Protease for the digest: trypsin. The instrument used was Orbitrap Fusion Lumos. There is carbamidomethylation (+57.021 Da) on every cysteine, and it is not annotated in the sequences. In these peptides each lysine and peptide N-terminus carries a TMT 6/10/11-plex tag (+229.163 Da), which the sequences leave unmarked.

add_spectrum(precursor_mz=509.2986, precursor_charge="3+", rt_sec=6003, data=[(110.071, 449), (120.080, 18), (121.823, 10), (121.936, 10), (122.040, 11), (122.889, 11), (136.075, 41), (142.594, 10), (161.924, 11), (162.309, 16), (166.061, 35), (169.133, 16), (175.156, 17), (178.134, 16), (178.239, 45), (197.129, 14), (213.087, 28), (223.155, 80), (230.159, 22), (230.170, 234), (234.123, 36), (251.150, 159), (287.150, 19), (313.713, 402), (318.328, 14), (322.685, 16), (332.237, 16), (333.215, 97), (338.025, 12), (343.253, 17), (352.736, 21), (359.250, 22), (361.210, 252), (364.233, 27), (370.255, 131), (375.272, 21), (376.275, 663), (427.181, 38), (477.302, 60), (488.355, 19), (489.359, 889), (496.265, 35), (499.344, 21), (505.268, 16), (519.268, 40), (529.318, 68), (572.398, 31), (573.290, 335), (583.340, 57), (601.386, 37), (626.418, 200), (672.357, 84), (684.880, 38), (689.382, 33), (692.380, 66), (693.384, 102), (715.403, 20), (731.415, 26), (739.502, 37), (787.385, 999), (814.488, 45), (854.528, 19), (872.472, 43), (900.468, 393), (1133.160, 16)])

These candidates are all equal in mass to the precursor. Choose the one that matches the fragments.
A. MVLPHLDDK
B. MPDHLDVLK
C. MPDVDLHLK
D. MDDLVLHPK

Option C.

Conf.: 0.99
Explained peaks: 376.275 -> y1, 489.359 -> y2, 626.418 -> y3, 313.713 -> y3^2+, 739.502 -> y4, 370.255 -> y4^2+, 854.528 -> y5, 477.302 -> y6^2+, 583.340 -> y8^2+, 361.210 -> b1, 573.290 -> b3, 672.357 -> b4, 787.385 -> b5, 900.468 -> b6, 519.268 -> b7^2+, 359.250 -> y1-NH3, 333.215 -> a1, 872.472 -> a6, 213.087 -> internal PD, 223.155 -> internal LH-CO, 251.150 -> internal LH, 364.233 -> internal LHL, 427.181 -> internal PDVD, 110.071 -> Imm-H, 230.170 -> tag ion